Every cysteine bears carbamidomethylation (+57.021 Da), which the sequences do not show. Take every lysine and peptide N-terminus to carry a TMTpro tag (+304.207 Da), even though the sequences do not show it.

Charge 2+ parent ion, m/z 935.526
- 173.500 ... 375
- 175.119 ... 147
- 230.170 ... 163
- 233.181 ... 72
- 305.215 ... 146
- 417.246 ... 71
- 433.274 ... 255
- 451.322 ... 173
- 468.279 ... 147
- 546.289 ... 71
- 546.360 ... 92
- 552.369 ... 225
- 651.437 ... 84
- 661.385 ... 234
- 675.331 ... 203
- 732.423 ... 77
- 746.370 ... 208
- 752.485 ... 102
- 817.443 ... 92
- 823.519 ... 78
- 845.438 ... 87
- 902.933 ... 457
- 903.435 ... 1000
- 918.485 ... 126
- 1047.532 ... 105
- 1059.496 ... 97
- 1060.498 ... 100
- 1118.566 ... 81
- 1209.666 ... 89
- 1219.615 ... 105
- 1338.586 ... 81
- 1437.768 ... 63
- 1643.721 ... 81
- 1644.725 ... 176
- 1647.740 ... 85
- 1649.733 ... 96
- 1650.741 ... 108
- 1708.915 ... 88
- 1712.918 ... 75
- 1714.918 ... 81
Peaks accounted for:
m/z 451.322: y1 +K
m/z 552.369: y2 +T
m/z 651.437: y3 +V
m/z 752.485: y4 +T
m/z 823.519: y5 +A
m/z 1209.666: y9
m/z 1437.768: y11 +LD
m/z 433.274: b1 +Q
m/z 546.360: b2 +L
m/z 661.385: b3 +D
m/z 732.423: b4 +A
m/z 918.485: b6 +GE
m/z 1047.532: b7 +E
m/z 1118.566: b8 +A
m/z 1219.615: b9 +T
m/z 305.215: whole tag
Best hit: QLDAGEEATVTK
Probability: 99%
Close rivals: none
Elemental formula: C68[13C]14H138N16[15N]4O28; Matched intensity: 33%; Bond coverage: 10 of 11; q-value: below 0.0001; Source protein: Prolyl 4-hydroxylase subunit alpha-2 (P4ha2, Q60716); Observed mass: 1869.037 Da; Stretches of unproven order: G5-E6

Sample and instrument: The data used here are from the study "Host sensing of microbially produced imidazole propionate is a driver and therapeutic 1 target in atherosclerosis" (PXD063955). The analysed material came from Mus musculus. Proteins were subjected to digestion with trypsin. The measurements used Orbitrap Fusion as the mass spectrometer and HCD for fragmentation.